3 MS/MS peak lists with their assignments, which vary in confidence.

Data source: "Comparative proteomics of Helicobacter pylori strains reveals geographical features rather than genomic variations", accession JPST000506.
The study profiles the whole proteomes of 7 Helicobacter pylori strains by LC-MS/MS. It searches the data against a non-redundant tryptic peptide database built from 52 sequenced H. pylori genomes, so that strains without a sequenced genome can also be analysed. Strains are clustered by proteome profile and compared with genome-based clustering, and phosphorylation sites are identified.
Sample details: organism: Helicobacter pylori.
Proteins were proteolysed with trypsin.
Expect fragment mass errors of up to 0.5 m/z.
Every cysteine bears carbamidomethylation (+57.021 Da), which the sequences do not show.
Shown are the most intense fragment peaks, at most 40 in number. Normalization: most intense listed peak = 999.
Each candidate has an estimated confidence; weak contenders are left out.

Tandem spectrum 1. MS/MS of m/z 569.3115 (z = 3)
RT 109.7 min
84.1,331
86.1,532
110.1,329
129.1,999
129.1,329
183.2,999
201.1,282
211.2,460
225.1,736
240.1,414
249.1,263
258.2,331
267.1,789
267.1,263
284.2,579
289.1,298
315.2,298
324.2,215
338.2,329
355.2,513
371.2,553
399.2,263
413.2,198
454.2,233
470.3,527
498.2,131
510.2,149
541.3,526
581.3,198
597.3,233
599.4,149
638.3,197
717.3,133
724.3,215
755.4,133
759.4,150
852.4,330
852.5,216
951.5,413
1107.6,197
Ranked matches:
- QEILDLINDETKFK 90%
Matched intensity: 29% | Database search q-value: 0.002 | Residues the ladder does not order: Q1-E2, L4-D5, D9-K14
Peak assignments:
immonium L/I: 86.1
y1-H2O: 129.1
b2-H2O: 240.1
b2: 258.2
b3: 371.2
b7²⁺: 413.2
b8²⁺: 470.3
y8²⁺: 498.2
b5-H2O: 581.3
b5: 599.4
y9: 1107.6

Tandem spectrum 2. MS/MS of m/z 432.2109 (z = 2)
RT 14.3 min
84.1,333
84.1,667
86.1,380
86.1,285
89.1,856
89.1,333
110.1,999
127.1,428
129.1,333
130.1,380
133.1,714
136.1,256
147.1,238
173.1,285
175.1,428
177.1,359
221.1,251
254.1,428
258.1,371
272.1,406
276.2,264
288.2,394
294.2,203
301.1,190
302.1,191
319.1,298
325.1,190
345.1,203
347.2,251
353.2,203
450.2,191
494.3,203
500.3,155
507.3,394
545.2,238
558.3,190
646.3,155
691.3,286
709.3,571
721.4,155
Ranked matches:
- EQRMDGK 90%
Matched intensity: 15% | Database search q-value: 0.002 | Source protein: Adhesin-binding fucosylated histo-blood group (babB, Q6U2D3) | Position in protein: 124-130 | Residues the ladder does not order: E1-Q2, D5-G6
Peak assignments:
y1-H2O: 129.1
y1: 147.1
b2: 258.1
y3-H2O: 301.1
y3-NH3: 302.1
y3: 319.1
y4: 450.2
b4: 545.2

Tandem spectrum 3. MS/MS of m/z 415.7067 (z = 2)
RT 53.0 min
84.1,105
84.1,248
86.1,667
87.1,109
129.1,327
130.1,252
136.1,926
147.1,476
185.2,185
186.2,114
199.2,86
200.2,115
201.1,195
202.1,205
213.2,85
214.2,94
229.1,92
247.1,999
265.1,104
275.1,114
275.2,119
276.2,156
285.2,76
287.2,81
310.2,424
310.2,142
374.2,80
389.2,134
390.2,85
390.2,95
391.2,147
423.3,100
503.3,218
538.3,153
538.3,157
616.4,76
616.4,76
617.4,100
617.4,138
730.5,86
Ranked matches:
- TGGQPNEK 35%
- NQTPNEK 10%
More than one sequence is compatible with the scan.
Peak assignments, taking the likeliest candidate:
y1-H2O: 129.1
y1: 147.1
y2: 276.2
b5-H2O: 423.3
b6-NH3: 538.3